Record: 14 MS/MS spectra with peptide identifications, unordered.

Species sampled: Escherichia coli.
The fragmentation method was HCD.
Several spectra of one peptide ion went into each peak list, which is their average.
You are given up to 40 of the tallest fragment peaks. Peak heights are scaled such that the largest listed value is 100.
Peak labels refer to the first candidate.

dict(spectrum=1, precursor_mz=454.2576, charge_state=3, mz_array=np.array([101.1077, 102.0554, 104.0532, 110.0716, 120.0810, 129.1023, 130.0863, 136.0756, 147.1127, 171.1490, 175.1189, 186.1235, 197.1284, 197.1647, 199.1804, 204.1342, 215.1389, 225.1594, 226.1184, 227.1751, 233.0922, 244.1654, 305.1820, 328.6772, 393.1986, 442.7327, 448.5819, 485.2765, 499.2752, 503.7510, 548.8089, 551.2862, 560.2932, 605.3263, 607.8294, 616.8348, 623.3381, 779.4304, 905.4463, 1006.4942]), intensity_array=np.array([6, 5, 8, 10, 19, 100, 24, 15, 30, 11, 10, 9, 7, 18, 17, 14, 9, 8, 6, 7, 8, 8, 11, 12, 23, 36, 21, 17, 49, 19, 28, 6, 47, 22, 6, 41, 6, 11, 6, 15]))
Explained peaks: 147.1127 [y1], 204.1342 [y2], 305.1820 [y3], 905.4463 [y7], 1006.4942 [y8], 503.7510 [y8 2+], 560.2932 [y9 2+], 616.8348 [y10 2+], 607.8294 [b10 2+], 129.1023 [y1-H2O], 130.0863 [y1-NH3], 186.1235 [y2-H2O], 551.2862 [y9-H2O 2+], 225.1594 [b2-NH3], 101.1077 [a1], 448.5819 [precursor-NH3 3+], 102.0554 [imm(E)]
Suggested sequence: KLLTWREETGK
Estimated confidence: 99%
Could also be: nothing close
Mods: none; Backbone bonds with an ion: 7 of 10; Species: Escherichia coli

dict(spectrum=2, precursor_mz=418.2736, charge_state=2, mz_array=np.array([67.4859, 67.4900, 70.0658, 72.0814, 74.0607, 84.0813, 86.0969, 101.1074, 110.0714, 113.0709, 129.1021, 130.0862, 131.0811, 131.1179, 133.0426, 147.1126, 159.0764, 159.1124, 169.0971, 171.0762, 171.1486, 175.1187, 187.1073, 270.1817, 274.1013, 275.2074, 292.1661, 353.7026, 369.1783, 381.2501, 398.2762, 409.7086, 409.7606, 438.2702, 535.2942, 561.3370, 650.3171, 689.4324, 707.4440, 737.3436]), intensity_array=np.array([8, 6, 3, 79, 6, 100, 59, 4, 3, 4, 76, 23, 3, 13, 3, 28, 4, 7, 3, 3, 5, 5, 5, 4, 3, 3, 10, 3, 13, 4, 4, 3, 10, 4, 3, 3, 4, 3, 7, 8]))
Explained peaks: 147.1126 [y1], 275.2074 [y2], 438.2702 [y3], 707.4440 [y6], 398.2762 [b4], 561.3370 [b5], 689.4324 [b6], 129.1021 [y1-H2O], 130.0862 [y1-NH3], 169.0971 [b2-NH3], 381.2501 [b4-NH3], 101.1074 [a1], 409.7606 [precursor-NH3 2+], 270.1817 [internal GLV], 292.1661 [internal YK], 72.0814 [imm(V)], 84.0813 [imm(K-NH3)], 86.0969 [imm(L/I)]
Suggested sequence: KGLVYKK
Estimated confidence: 99%
Could also be: nothing close
Mods: none; Backbone bonds with an ion: 4 of 6; Species: Escherichia coli

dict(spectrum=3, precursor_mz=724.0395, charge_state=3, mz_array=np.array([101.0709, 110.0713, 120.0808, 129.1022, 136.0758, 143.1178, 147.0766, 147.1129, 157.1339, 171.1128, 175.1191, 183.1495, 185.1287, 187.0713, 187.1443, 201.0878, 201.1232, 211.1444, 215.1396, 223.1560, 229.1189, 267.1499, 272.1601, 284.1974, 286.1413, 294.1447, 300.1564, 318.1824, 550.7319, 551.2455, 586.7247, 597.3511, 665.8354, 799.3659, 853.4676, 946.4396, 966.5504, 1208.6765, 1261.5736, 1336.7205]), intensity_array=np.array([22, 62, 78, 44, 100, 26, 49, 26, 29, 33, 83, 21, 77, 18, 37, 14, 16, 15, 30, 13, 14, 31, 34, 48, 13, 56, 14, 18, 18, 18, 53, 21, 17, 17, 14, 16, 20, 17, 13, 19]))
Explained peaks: 175.1191 [y1], 597.3511 [y5], 853.4676 [y7], 966.5504 [y8], 1208.6765 [y10], 171.1128 [b2], 143.1178 [a2], 101.0709 [imm(Q)], 110.0713 [imm(H)], 120.0808 [imm(F)], 136.0758 [imm(Y)]
Suggested sequence: LGYTFN[Deamidated]HQELLQQALTHR
Estimated confidence: 90%
Could also be: nothing close
Mods: deamidation on N6; Backbone bonds with an ion: 6 of 17; Species: Escherichia coli

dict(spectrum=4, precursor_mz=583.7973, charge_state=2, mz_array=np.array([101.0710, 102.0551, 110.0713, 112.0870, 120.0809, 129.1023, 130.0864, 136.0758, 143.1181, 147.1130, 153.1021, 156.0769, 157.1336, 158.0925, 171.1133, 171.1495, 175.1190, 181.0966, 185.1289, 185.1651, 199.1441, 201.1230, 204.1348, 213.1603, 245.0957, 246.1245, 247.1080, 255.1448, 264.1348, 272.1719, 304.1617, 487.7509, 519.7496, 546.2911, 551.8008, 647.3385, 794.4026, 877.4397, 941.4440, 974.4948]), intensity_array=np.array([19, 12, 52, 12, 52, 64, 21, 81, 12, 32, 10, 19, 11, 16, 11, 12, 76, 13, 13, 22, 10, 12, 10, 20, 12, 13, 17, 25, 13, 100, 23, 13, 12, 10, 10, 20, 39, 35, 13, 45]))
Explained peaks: 175.1190 [y1], 304.1617 [y2], 546.2911 [y4], 647.3385 [y5], 794.4026 [y6], 941.4440 [y7], 519.7496 [y8 2+], 158.0925 [y1-NH3], 877.4397 [y7-CH4SO], 974.4948 [y8-CH4SO], 487.7509 [y8-CH4SO 2+], 551.8008 [precursor-CH4SO 2+], 102.0551 [imm(E)], 112.0870 [imm(R-NH3)], 120.0809 [imm(F)]
Suggested sequence: KPM[Oxidation]FTLEER
Estimated confidence: 99%
Could also be: nothing close
Mods: oxidation on M3; Backbone bonds with an ion: 7 of 8; Species: Escherichia coli

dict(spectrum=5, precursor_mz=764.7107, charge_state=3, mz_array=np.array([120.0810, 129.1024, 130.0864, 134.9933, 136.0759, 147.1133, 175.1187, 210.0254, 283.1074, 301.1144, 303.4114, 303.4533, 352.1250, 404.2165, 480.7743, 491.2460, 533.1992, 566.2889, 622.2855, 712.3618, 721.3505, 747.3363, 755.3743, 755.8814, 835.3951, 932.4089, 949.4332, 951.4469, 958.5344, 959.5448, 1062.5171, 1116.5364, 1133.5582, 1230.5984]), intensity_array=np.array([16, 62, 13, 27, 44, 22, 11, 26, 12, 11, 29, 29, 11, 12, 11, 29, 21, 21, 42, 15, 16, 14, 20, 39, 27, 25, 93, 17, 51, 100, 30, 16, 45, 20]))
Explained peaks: 147.1133 [y1], 404.2165 [y3], 491.2460 [y4], 622.2855 [y5], 721.3505 [y6], 835.3951 [y7], 1062.5171 [y9], 1133.5582 [y10], 949.4332 [b8], 1230.5984 [b11], 129.1024 [y1-H2O], 130.0864 [y1-NH3], 1116.5364 [y10-NH3], 932.4089 [b8-NH3], 136.0759 [imm(Y)]
Suggested sequence: LKEQYGDN[Deamidated]PLALNNVMSEQK
Estimated confidence: 90%
Could also be: nothing close
Mods: deamidation on N8; Backbone bonds with an ion: 9 of 19

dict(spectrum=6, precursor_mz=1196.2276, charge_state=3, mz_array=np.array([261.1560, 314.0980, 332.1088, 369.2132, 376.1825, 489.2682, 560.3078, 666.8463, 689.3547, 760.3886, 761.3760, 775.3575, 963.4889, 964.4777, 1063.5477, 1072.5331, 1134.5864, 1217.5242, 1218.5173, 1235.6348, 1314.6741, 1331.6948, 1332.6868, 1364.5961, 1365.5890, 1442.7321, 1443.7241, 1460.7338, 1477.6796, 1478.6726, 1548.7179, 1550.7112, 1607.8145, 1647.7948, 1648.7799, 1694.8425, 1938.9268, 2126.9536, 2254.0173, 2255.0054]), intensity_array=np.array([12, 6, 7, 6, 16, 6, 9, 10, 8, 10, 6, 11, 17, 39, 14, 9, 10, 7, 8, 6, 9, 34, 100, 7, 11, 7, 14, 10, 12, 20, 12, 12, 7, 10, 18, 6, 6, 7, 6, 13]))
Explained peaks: 261.1560 [y2], 376.1825 [y3], 489.2682 [y4], 560.3078 [y5], 689.3547 [y6], 760.3886 [y7], 964.4777 [y9], 1063.5477 [y10], 1134.5864 [y11], 1235.6348 [y12], 1332.6868 [y13], 666.8463 [y13 2+], 1460.7338 [y14], 1607.8145 [y15], 1694.8425 [y16], 1938.9268 [y18], 1218.5173 [b10], 1365.5890 [b11], 1478.6726 [b12], 775.3575 [b13 2+], 1648.7799 [b14], 2126.9536 [b18], 2255.0054 [b19], 1314.6741 [y13-H2O], 1442.7321 [y14-H2O], 1443.7241 [y14-NH3], 314.0980 [internal DES-H2O], 332.1088 [internal DES], 369.2132 [internal PTAV]
Suggested sequence: KPVN[Deamidated]SWTC[Carbamidomethyl]EDFLAVDESFQPTAVGFAEALN[Deamidated]NK
Estimated confidence: 85%
Could also be: KPVN[Deamidated]SWTC[Carbamidomethyl]EDFLAVDESFQPTAVGFAEALNN[Deamidated]K (15%)
Mods: deamidation on N4, carbamidomethylation on C8 and deamidation on N30; Backbone bonds with an ion: 19 of 31; Species: Escherichia coli

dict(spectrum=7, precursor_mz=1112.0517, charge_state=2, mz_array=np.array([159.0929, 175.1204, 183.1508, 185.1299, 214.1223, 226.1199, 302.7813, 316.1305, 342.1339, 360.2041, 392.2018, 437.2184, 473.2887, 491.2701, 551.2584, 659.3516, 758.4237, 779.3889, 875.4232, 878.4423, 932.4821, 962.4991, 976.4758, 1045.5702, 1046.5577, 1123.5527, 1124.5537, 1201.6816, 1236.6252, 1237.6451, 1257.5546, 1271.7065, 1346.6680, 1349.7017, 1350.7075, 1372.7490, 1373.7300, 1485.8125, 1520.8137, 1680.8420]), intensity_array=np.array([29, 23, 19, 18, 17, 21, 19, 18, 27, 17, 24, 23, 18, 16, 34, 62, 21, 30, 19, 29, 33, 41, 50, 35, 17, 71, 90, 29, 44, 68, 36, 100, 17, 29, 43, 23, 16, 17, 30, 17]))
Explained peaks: 175.1204 [y1], 360.2041 [y3], 473.2887 [y4], 659.3516 [y6], 875.4232 [y8], 976.4758 [y9], 1123.5527 [y10], 1236.6252 [y11], 1349.7017 [y12], 1124.5537 [y10 M+1], 1350.7075 [y12 M+1]
Suggested sequence: LDVN[Deamidated]TC[Carbamidomethyl]GLLLFTTDGELANR
Estimated confidence: 90%
Could also be: nothing close
Mods: deamidation on N4 and carbamidomethylation on C6; Backbone bonds with an ion: 9 of 19; Species: Escherichia coli

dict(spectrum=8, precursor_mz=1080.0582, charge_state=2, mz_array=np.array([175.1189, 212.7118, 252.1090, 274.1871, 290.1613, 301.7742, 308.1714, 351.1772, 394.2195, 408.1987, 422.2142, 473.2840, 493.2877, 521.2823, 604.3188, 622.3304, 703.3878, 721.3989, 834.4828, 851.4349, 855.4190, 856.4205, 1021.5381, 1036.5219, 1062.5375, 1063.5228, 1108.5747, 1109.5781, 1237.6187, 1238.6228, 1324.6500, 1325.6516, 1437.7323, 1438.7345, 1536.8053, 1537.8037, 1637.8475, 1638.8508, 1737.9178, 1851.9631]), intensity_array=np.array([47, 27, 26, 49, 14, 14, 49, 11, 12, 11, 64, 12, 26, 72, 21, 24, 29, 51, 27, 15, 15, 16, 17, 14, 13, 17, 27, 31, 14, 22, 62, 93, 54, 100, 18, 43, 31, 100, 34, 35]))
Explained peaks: 175.1189 [y1], 274.1871 [y2], 473.2840 [y4], 1109.5781 [y10], 1238.6228 [y11], 1325.6516 [y12], 1438.7345 [y13], 1537.8037 [y14], 1638.8508 [y15], 1737.9178 [y16], 1851.9631 [y17], 308.1714 [b3], 422.2142 [b4], 521.2823 [b5], 622.3304 [b6], 721.3989 [b7], 834.4828 [b8], 290.1613 [b3-H2O], 604.3188 [b6-H2O], 703.3878 [b7-H2O], 394.2195 [a4], 493.2877 [a5], 252.1090 [internal HN], 351.1772 [internal HNV], 408.1987 [internal GHNV]
Suggested sequence: LGHNVTVISESGIN[Deamidated]TYAQVR
Estimated confidence: 99%
Could also be: nothing close
Mods: deamidation on N14; Backbone bonds with an ion: 11 of 19; Species: Escherichia coli

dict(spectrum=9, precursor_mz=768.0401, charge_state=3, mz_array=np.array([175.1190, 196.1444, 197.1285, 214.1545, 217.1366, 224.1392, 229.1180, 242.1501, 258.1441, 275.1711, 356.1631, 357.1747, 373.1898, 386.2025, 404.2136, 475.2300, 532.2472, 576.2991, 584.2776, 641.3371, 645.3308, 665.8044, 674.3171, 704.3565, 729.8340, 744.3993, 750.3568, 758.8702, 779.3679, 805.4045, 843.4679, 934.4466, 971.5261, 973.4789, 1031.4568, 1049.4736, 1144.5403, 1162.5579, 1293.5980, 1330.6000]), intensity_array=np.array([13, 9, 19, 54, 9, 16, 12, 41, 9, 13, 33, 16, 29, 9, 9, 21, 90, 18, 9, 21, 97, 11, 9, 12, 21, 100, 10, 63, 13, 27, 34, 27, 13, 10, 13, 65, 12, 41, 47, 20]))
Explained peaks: 175.1190 [y1], 475.2300 [y4], 532.2472 [y5], 645.3308 [y6], 744.3993 [y7], 843.4679 [y8], 971.5261 [y9], 973.4789 [y18 2+], 229.1180 [b2], 357.1747 [b3], 641.3371 [b6], 934.4466 [b18-NH3 2+]
Suggested sequence: LDQAGRPYN[Deamidated]EGEQVVIGGNER
Estimated confidence: 95%
Could also be: nothing close
Mods: deamidation on N9; Backbone bonds with an ion: 10 of 20; Species: Escherichia coli

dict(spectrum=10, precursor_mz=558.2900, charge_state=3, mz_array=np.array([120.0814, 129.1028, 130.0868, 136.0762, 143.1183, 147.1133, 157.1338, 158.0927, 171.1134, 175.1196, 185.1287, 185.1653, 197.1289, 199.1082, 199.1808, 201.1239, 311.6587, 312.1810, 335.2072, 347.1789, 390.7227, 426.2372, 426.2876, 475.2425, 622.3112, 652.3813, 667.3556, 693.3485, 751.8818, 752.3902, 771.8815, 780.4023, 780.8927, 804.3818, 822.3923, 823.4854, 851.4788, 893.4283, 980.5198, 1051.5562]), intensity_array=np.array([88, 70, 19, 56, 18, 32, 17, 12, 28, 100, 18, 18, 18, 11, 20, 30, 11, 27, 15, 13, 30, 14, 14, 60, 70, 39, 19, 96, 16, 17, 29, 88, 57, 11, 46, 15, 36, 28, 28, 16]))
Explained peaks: 175.1196 [y1], 312.1810 [y2], 475.2425 [y3], 622.3112 [y4], 311.6587 [y4 2+], 693.3485 [y5], 347.1789 [y5 2+], 822.3923 [y6], 893.4283 [y7], 751.8818 [y12 2+], 171.1134 [b2], 426.2876 [b4], 652.3813 [b6], 390.7227 [b7 2+], 851.4788 [b8], 426.2372 [b8 2+], 980.5198 [b9], 1051.5562 [b10], 158.0927 [y1-NH3], 804.3818 [y6-H2O], 771.8815 [y13-NH3 2+], 143.1183 [a2], 823.4854 [a8], 120.0814 [imm(F)], 136.0762 [imm(Y)], 752.3902 [y12 2+ M+1]
Suggested sequence: LGVRPEQAEAFYHR
Estimated confidence: 99%
Could also be: nothing close
Mods: none; Backbone bonds with an ion: 10 of 13; Species: Escherichia coli

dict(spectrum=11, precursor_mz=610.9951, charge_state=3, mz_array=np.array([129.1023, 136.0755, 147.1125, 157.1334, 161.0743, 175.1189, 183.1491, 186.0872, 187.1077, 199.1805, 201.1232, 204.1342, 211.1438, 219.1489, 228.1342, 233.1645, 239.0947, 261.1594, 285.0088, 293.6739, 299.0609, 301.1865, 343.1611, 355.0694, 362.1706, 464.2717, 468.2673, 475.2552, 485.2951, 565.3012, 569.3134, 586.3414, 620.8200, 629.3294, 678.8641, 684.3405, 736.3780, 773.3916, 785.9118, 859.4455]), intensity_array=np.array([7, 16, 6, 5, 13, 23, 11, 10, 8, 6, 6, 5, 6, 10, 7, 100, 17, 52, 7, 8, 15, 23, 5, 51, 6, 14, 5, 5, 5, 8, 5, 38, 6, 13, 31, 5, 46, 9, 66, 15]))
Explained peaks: 175.1189 [y1], 485.2951 [y4], 586.3414 [y5], 293.6739 [y5 2+], 464.2717 [y8 2+], 565.3012 [y10 2+], 629.3294 [y11 2+], 678.8641 [y12 2+], 736.3780 [y13 2+], 785.9118 [y14 2+], 859.4455 [y15 2+], 261.1594 [b2], 475.2552 [b4], 468.2673 [y4-NH3], 569.3134 [y5-NH3], 684.3405 [y6-NH3], 620.8200 [y11-NH3 2+], 233.1645 [a2], 228.1342 [internal VQ], 343.1611 [internal DVQ], 362.1706 [internal FVD]
Suggested sequence: LFVDVQSDIIDTPGRR
Estimated confidence: 99%
Could also be: nothing close
Mods: none; Backbone bonds with an ion: 10 of 15; Species: Escherichia coli

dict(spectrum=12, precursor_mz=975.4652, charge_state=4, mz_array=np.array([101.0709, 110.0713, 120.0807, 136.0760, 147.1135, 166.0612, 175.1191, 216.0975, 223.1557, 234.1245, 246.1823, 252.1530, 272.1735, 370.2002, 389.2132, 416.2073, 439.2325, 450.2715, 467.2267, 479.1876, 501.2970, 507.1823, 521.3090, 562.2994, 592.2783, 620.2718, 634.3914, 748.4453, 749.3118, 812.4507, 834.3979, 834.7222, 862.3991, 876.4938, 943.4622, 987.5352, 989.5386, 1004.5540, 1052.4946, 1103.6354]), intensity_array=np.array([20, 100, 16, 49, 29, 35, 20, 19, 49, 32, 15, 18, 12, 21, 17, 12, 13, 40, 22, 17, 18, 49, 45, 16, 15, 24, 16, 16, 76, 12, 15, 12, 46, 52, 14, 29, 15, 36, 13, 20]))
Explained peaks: 147.1135 [y1], 246.1823 [y2], 450.2715 [y4], 521.3090 [y5], 634.3914 [y6], 748.4453 [y7], 876.4938 [y9], 1004.5540 [y10], 1103.6354 [y11], 501.2970 [b4], 989.5386 [b8], 987.5352 [y10-NH3], 370.2002 [b3-H2O], 812.4507 [b7-CH4SO], 223.1557 [a2], 101.0709 [imm(Q)], 110.0713 [imm(H)], 120.0807 [imm(F)], 136.0760 [imm(Y)]
Suggested sequence: LHHIM[Oxidation]LDIHHAC[Carbamidomethyl]VEHGGEGEQTN[Deamidated]YVQGANIAGFVK
Estimated confidence: 90%
Could also be: nothing close
Mods: oxidation on M5, carbamidomethylation on C12 and deamidation on N23; Backbone bonds with an ion: 11 of 34; Species: Escherichia coli

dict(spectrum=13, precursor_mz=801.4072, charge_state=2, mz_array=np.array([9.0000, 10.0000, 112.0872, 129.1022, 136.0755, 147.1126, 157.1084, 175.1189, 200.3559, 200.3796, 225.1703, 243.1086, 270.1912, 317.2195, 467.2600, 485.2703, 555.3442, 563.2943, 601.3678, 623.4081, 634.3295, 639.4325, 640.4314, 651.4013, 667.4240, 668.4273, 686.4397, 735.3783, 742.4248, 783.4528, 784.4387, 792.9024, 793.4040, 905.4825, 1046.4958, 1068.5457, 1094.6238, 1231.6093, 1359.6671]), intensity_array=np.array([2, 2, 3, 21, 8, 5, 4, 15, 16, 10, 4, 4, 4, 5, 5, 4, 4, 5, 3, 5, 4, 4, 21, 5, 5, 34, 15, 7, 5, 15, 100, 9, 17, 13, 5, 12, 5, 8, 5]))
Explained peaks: 175.1189 [y1], 563.2943 [y5], 634.3295 [y6], 735.3783 [y7], 905.4825 [y9], 1068.5457 [y10], 1231.6093 [y11], 1359.6671 [y12], 157.1084 [y1-H2O], 112.0872 [imm(R-NH3)], 136.0755 [imm(Y)]
Suggested sequence: KNQYYGITAGPAYR
Estimated confidence: 99%
Could also be: nothing close
Mods: none; Backbone bonds with an ion: 8 of 13; Species: Escherichia coli

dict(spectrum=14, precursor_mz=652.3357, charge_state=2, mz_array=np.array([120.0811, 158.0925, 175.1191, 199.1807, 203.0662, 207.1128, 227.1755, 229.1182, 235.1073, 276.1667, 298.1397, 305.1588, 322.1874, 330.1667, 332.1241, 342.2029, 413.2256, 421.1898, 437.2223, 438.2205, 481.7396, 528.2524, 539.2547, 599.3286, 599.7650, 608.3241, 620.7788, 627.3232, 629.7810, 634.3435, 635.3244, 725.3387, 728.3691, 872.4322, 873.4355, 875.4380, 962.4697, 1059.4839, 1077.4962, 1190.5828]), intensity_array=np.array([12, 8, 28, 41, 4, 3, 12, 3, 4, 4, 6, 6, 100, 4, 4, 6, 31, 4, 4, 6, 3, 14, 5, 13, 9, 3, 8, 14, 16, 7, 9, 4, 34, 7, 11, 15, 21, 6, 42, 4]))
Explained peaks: 175.1191 [y1], 276.1667 [y2], 413.2256 [y3], 528.2524 [y4], 627.3232 [y5], 728.3691 [y6], 875.4380 [y7], 438.2205 [y7 2+], 962.4697 [y8], 481.7396 [y8 2+], 1077.4962 [y9], 539.2547 [y9 2+], 1190.5828 [y10], 227.1755 [b2], 342.2029 [b3], 158.0925 [y1-NH3], 305.1588 [y5-H2O 2+], 1059.4839 [y9-H2O], 873.4355 [b8-H2O], 199.1807 [a2], 203.0662 [internal DS], 207.1128 [internal SF-CO], 229.1182 [internal LD], 235.1073 [internal SF], 120.0811 [imm(F)]
Suggested sequence: LLDSFTVDHTR
Estimated confidence: 99%
Could also be: nothing close
Mods: none; Backbone bonds with an ion: 10 of 10; Species: Escherichia coli